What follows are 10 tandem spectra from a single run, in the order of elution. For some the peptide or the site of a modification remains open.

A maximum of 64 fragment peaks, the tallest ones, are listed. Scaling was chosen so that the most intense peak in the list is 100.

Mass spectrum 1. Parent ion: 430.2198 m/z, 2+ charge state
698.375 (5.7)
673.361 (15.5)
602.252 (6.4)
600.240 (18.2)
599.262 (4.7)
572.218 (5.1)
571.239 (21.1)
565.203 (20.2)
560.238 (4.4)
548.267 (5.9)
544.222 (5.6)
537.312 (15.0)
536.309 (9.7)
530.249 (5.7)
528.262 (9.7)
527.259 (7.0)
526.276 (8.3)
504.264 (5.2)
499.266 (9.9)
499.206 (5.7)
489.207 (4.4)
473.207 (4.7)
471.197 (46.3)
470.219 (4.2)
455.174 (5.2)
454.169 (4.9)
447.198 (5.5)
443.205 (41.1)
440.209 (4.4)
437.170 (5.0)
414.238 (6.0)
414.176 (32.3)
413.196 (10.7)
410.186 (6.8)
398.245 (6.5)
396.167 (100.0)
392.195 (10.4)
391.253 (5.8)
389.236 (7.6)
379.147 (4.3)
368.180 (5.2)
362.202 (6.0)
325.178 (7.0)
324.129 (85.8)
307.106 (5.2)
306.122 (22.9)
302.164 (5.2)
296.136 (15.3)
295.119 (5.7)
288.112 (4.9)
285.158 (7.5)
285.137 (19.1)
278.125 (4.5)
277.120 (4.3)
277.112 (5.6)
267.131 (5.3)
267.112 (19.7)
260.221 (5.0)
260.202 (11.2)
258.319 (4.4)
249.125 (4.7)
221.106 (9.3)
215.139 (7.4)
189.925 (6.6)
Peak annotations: y2 = 260.202 | y3 = 389.236 | y4 = 536.309 | y5 = 673.361 | b3 = 324.129 | b4 = 471.197 | b5 = 600.240 | b3-H2O = 306.122 | a3 = 296.136 | a4 = 443.205 | int(EHF-H2O) = 396.167 | int(EHF) = 414.176 | int(HFEL) = 527.259
Top hit: GEHFELK, probability 0.25
Neutral mass: 858.425 Da

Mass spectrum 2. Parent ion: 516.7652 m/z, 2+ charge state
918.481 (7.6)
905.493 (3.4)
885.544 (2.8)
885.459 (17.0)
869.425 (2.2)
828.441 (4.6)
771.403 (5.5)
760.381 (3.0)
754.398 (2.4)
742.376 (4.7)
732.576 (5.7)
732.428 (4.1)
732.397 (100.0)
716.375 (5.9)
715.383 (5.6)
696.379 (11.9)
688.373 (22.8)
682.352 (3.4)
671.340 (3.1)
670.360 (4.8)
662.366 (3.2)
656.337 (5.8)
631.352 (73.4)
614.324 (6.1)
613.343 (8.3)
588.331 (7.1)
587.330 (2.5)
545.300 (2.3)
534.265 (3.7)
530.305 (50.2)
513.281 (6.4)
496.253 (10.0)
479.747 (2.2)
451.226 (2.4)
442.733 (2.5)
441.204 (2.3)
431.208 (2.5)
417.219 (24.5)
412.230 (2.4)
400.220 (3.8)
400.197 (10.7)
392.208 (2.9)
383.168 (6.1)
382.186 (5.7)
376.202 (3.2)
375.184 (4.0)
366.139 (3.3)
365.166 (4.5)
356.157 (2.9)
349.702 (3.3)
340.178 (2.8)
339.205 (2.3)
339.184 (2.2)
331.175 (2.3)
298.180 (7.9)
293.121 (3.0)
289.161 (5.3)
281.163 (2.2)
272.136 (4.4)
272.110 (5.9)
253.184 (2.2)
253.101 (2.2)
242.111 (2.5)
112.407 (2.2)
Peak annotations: y2 = 289.161 | y3 = 417.219 | y4 = 530.305 | y5 = 631.352 | y6 = 732.397 | y7 = 918.481 | y2-NH3 = 272.136 | y3-NH3 = 400.197 | y4-NH3 = 513.281 | y5-H2O = 613.343 | y5-NH3 = 614.324 | y6-NH3 = 715.383 | y7-NH3(2+) = 451.226 | y8-NH3(2+) = 479.747
Top hit: GGWTTIQNR, probability 0.98
Neutral mass: 1031.516 Da
Stretches of unproven order: N8-R9

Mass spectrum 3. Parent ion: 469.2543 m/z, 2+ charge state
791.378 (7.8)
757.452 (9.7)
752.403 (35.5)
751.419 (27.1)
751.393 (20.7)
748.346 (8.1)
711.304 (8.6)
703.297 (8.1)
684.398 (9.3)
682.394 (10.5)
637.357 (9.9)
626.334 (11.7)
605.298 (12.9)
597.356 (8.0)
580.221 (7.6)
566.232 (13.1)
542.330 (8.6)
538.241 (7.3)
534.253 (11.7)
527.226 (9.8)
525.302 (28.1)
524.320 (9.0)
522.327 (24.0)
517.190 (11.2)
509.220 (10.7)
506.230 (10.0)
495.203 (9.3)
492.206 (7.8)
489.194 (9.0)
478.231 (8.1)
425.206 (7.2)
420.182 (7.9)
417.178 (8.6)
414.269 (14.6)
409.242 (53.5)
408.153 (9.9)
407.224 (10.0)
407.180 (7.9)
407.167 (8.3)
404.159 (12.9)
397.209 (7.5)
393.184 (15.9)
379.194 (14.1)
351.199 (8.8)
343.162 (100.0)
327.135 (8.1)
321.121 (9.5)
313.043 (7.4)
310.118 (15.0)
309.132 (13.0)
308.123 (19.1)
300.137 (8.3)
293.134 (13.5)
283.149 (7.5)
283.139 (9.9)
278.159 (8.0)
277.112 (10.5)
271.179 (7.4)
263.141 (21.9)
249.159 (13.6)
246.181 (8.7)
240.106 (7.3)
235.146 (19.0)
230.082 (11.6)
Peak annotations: y2 = 246.181 | y3 = 409.242 | y4 = 522.327 | y5 = 637.357 | y6 = 751.393 | b7 = 791.378 | b3-H2O = 283.139
Top hit: SVNDLYVK, probability 0.95
Neutral mass: 936.494 Da
Stretches of unproven order: S1-V2

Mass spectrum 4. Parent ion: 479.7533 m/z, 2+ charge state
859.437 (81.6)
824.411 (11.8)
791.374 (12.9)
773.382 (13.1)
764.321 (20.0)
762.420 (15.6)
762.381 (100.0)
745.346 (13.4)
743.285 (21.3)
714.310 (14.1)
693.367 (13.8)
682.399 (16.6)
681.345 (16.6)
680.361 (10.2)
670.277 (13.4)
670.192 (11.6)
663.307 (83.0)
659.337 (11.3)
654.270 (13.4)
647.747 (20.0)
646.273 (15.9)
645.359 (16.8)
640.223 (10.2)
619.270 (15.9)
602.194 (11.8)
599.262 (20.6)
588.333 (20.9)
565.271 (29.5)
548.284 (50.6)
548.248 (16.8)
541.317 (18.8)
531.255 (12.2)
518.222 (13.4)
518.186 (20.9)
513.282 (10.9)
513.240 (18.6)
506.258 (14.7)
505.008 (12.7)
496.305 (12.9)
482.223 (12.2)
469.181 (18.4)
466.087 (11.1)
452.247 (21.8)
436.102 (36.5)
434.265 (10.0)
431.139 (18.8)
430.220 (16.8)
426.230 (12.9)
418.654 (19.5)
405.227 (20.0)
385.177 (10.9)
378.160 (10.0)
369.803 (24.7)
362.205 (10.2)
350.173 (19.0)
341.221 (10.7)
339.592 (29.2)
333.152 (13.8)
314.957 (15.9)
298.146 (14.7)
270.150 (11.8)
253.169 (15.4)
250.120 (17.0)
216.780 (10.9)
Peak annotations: y3 = 362.205 | y4 = 548.284 | y5 = 663.307 | y6 = 762.381 | y7 = 859.437 | y7(2+) = 430.220 | y4-NH3 = 531.255
Top hit: VPVDWTNK, probability 0.90
Neutral mass: 957.492 Da
Stretches of unproven order: T6-K8

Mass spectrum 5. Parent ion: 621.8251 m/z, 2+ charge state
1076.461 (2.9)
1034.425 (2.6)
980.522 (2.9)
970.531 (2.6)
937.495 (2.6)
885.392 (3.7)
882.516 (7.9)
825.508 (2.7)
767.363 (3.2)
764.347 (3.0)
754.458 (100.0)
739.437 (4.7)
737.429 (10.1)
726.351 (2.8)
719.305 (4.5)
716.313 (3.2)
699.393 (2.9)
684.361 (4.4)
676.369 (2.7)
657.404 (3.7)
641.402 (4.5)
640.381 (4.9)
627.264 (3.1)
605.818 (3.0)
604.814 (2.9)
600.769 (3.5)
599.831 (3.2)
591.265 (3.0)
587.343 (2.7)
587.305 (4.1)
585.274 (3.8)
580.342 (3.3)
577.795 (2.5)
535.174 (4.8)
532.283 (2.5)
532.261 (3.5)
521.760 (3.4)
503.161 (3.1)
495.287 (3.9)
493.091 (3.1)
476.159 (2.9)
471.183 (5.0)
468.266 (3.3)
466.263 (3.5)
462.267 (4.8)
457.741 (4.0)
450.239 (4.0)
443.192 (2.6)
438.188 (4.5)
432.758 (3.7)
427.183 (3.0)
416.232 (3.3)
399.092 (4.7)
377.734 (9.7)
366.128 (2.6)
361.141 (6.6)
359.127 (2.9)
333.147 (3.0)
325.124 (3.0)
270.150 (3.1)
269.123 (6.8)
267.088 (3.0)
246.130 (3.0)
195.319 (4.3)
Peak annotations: y5 = 657.404 | y6 = 754.458 | y6(2+) = 377.734 | y7 = 882.516 | y5-NH3 = 640.381 | y6-NH3 = 737.429 | b5-H2O = 471.183 | int(PQLQI) = 580.342
Top hit: DSGTQPQLQIR, probability 0.65; or ESGSQPQLQIR, probability 0.05
More than one peptide fits the precursor and some of the fragments.
Neutral mass: 1241.636 Da

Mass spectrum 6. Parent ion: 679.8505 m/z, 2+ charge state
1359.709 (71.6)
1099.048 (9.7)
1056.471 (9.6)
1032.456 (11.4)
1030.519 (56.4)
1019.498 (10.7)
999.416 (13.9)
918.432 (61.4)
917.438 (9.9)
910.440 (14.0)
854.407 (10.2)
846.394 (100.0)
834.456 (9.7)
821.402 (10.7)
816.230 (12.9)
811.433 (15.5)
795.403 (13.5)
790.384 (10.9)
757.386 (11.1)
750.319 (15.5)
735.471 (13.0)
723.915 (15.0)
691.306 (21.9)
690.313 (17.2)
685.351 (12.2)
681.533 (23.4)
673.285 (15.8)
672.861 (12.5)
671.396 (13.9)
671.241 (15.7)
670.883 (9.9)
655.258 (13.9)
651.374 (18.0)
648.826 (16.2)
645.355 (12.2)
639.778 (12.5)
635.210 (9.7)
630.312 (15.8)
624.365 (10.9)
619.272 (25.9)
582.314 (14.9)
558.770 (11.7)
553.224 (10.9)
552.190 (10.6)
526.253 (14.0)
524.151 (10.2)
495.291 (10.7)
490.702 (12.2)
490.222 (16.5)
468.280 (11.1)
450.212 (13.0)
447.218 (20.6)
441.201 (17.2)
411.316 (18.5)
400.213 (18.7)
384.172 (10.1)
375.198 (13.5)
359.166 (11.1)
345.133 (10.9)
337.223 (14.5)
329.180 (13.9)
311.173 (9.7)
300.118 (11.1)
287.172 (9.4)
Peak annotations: y4 = 447.218 | y6 = 619.272 | y7 = 690.313 | y9 = 846.394 | y10 = 917.438 | y11 = 1030.519 | b4 = 329.180 | y7-NH3 = 673.285 | y10-H2O(2+) = 450.212 | b4-H2O = 311.173 | b6-H2O = 495.291 | b8-H2O = 651.374
Top hit: GTGIIAGVAGDGQDK, probability 0.90
Neutral mass: 1357.686 Da
Stretches of unproven order: G1-I4, G7-V8, G10-D11, G12-K15

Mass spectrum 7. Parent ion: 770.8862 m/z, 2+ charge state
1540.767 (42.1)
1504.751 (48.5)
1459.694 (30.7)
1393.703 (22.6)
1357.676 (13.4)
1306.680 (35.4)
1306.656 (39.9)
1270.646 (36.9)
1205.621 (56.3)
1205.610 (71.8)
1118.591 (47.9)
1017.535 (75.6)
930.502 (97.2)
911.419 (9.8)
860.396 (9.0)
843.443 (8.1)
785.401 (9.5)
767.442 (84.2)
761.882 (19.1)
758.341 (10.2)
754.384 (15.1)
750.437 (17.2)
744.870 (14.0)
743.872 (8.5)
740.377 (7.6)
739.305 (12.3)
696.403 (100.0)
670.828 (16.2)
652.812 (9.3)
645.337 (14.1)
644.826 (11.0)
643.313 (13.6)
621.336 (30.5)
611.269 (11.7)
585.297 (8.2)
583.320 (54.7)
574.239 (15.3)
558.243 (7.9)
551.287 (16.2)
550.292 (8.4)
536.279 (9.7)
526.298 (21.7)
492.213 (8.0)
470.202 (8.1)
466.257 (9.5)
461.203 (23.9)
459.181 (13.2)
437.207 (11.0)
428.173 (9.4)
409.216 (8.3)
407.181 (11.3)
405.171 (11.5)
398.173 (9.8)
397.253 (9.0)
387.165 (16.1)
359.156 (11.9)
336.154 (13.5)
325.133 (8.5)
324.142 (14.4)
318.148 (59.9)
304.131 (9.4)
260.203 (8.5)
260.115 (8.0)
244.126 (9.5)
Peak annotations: y6 = 767.442 | y7 = 930.502 | y8 = 1017.535 | y10 = 1205.621 | y11 = 1306.680 | b3 = 336.154 | b4 = 437.207 | b6 = 611.269 | y6-NH3 = 750.437 | y11-H2O(2+) = 644.826 | y11-NH3(2+) = 645.337 | b3-H2O = 318.148 | precursor-H2O(2+) = 761.882 | precursor = 1540.767
Top hit: SFTTSSYLTIHQR, probability 0.15; or SFTTSSYLTLHQR, probability 0.15; or SFTTSSYITIHQR, probability 0.15
I/L variants: identical fragment masses.
Neutral mass: 1539.758 Da

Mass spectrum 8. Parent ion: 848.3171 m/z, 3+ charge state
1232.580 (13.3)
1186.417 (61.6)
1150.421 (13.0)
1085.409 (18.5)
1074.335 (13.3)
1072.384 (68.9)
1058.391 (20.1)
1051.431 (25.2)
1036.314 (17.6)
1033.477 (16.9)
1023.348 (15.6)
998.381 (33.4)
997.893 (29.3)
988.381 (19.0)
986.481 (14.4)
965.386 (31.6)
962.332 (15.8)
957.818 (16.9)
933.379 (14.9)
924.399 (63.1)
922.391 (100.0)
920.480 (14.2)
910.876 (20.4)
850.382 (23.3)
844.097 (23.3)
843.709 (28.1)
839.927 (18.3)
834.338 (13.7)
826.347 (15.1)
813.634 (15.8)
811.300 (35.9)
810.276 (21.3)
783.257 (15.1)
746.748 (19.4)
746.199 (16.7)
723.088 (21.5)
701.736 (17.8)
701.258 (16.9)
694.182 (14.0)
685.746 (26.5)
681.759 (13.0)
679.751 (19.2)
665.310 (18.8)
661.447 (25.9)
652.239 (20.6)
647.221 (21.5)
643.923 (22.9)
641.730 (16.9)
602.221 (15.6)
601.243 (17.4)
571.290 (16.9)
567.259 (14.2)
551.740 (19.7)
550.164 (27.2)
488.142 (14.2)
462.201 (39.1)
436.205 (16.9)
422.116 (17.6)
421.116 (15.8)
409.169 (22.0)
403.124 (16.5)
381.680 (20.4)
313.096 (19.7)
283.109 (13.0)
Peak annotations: y4 = 436.205 | y6 = 665.310 | y8 = 922.391 | y9 = 1051.431 | y11(2+) = 679.751 | b3 = 421.116 | b4 = 550.164 | b5 = 647.221 | b6 = 810.276 | y16-H2O(2+) = 988.381
Top hit: EC(+57.02)MEPYM(+15.99)DLC(+57.02)M(+15.99)EPC(+57.02)TQDSSK, probability 0.90
Neutral mass: 2541.929 Da
Stretches of unproven order: E1-M3, M7-L9, C10-M11, P13-C14, T15-Q16, D17-K20

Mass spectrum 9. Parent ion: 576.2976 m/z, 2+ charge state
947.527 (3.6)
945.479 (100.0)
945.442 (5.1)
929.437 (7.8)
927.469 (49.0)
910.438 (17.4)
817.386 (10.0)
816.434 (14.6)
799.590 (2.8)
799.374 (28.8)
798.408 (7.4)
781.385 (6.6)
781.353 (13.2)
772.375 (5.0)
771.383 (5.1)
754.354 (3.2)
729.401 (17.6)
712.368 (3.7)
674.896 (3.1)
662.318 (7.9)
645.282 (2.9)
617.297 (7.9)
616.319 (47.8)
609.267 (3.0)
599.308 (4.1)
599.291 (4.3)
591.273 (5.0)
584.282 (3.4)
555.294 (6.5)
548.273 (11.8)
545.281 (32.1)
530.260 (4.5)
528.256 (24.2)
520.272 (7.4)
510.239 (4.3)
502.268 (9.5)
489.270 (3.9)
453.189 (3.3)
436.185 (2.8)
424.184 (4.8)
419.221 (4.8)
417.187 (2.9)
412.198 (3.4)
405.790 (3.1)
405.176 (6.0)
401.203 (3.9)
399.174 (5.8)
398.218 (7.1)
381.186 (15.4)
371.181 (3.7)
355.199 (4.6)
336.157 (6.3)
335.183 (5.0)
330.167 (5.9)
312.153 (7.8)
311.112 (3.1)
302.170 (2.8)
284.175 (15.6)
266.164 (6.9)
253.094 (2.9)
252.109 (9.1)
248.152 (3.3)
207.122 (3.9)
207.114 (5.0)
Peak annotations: y6 = 754.354 | y7 = 910.438 | b4 = 545.281 | b6 = 771.383 | b4-NH3 = 528.256
Top hit: LQRM(+15.99)PEFSK, probability 0.55
Neutral mass: 1150.581 Da

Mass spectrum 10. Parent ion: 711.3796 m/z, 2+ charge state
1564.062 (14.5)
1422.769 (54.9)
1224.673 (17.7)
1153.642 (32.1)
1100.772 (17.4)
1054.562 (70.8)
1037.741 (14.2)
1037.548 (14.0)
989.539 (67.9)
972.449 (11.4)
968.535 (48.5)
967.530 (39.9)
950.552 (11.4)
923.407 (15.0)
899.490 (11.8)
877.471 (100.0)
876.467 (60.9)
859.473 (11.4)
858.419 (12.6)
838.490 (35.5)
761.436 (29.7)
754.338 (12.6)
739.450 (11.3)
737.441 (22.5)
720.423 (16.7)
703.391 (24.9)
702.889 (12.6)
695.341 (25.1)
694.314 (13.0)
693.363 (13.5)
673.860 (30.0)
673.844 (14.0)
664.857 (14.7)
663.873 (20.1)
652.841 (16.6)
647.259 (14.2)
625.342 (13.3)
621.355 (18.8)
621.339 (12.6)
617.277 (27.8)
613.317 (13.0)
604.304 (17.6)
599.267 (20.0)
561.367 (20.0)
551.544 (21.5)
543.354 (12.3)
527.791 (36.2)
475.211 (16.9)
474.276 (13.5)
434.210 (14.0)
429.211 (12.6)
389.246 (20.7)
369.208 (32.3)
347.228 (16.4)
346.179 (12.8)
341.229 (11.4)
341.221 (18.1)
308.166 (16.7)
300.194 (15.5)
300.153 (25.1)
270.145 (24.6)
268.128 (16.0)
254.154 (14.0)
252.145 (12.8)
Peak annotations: no assignments
Top hit: no peptide assigned
Neutral mass: 1420.745 Da

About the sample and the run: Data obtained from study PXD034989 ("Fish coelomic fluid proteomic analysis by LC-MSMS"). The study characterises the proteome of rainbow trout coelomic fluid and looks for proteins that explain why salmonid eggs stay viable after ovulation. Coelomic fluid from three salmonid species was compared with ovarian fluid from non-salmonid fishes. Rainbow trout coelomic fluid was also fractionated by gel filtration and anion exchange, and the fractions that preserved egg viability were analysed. Proteolytic enzyme: trypsin. Spectra from timsTOF Pro.